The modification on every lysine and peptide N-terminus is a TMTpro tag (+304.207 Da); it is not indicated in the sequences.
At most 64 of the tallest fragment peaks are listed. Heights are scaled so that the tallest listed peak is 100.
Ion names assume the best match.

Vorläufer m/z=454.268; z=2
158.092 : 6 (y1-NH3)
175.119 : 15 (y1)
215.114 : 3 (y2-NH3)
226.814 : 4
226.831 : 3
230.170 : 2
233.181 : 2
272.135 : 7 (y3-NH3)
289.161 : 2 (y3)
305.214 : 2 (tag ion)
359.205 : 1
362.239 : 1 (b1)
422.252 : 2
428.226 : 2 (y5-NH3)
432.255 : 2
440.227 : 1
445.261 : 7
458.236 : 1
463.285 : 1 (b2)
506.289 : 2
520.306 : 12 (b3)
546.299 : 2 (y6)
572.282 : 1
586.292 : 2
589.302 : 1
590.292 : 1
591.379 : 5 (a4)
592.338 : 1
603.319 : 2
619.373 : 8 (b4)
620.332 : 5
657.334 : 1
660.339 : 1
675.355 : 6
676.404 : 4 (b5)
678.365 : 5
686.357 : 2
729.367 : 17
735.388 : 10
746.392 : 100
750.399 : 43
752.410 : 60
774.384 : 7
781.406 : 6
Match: GTGVGGR
Conf.: 99%
PTMs: only the fixed ones
Molecular formula: C31[13C]7H67N11[15N]2O12
Theoretical neutral mass: 906.5208 Da
Explained intensity: 18%
Cleavages seen: 6 of 6
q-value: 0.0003
Neutral mass: 906.521 Da

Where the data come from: Proteolysis: trypsin. Spectra were acquired on Orbitrap Fusion Lumos.